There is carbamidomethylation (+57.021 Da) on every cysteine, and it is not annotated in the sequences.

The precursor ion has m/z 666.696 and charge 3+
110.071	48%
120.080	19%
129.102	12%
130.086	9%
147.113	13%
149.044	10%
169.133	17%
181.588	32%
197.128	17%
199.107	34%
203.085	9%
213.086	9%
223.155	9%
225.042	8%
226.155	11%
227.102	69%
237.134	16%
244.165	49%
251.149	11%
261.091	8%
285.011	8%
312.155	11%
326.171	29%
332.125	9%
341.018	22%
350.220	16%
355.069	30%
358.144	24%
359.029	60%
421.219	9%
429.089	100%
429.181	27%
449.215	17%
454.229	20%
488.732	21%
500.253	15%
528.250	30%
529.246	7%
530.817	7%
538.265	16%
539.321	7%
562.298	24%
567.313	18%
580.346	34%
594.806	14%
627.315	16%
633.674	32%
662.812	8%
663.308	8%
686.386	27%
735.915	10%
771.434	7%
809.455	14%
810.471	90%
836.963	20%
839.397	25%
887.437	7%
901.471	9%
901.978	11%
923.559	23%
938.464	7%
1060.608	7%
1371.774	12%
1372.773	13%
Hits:
1) VPEMAVPDVHLPEVQLPK - 0.99
PTMs: none
Formula: C91H148N22O26S
Intensity explained: 72%
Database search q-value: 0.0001
Residues the ladder does not order: P7-D8, P12-L16
Matched peaks:
110.07 → imm H
129.10 → y(1)-18
130.09 → y(1)-17
147.11 → y(1)
169.13 → a(2)
197.13 → b(2)
199.11 → internal-PE-28
203.09 → internal-MA
213.09 → internal-PD
223.16 → internal-HL-28
226.16 → y(2)-18
227.10 → internal-PE
237.13 → internal-VH
244.17 → y(2)
251.15 → internal-HL
261.09 → internal-EM
312.16 → internal-VPD
326.17 → b(3)
332.13 → internal-EMA
350.22 → internal-VHL
358.14 → internal-PEM
429.18 → internal-PEMA
449.22 → internal-PDVH
454.23 → internal-PEVQ
500.25 → a(5)
528.25 → b(5)
530.82 → y(9)(2+)
538.27 → b(10)(2+)
562.30 → internal-PDVHL
567.31 → internal-PEVQL
580.35 → y(10)(2+)
594.81 → b(11)(2+)
627.32 → b(6)
633.67 → y(17)(3+)
686.39 → y(12)(2+)
735.92 → y(13)(2+)
771.43 → y(14)(2+)
810.47 → y(7)
836.96 → y(15)(2+)
839.40 → b(8)
901.47 → y(16)(2+)
901.98 → y(16)(2+) 13C
923.56 → y(8)
938.46 → b(9)
1060.61 → y(9)
1371.77 → y(12)
1372.77 → y(12) 13C

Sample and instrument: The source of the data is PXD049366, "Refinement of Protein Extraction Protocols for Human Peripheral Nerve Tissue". The sample was prepared from Homo sapiens. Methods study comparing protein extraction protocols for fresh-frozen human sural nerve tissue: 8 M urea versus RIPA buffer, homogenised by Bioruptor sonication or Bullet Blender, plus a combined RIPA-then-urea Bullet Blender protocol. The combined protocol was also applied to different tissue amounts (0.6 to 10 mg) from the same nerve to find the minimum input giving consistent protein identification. The digestion used trypsin. The peptide ions were fragmented by HCD; the mass spectrometer was Orbitrap Eclipse.